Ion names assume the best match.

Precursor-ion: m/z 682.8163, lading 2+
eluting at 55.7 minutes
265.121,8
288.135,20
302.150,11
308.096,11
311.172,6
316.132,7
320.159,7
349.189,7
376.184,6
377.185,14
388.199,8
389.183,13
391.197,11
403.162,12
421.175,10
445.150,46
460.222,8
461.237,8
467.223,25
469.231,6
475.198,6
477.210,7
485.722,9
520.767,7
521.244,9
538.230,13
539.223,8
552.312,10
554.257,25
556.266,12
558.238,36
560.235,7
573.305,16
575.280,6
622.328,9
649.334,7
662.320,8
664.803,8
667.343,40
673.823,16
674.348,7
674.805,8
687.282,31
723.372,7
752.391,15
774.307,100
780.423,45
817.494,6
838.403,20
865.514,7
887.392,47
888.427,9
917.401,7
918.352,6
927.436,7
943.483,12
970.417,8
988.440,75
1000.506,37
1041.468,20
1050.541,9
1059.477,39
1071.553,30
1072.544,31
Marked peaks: 774.31 [y6], 988.44 [y8], 887.39 [y7], 445.15 [y3], 1059.48 [y9], 558.24 [y4], 687.28 [y5], 467.22 [internal SELH], 1041.47 [y9-H2O], 288.14 [b3-H2O], 573.31 [b6-H2O], 377.19 [b4], 302.15 [internal TFA-H2O], 485.72 [y8-H2O 2+], 460.22 [b5-H2O], 349.19 [a4], 320.16 [internal TFA]
Sequence: GTFATLSELHC[Propionamide]D
Probability: 99%
PTMs: propionamide on C11
Chemical formula: C58H89N15O21S
Calculated mass: 1363.6078 Da
Precursor mass error: +7.5 ppm
Bond coverage: 7 of 11
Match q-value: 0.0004
Protein match: Hemoglobin subunit beta (HBB, P68871)
Location: 84-95
Measured neutral mass: 1363.618 Da

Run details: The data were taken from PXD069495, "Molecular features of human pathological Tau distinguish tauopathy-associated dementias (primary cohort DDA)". Organism: Homo sapiens. Conditions of this sample: material: cerebral cortex; clinical group: Alzheimer disease; extract: sarkosyl-insoluble fraction. Proteolysis: trypsin. Instrument for these spectra: timsTOF Pro.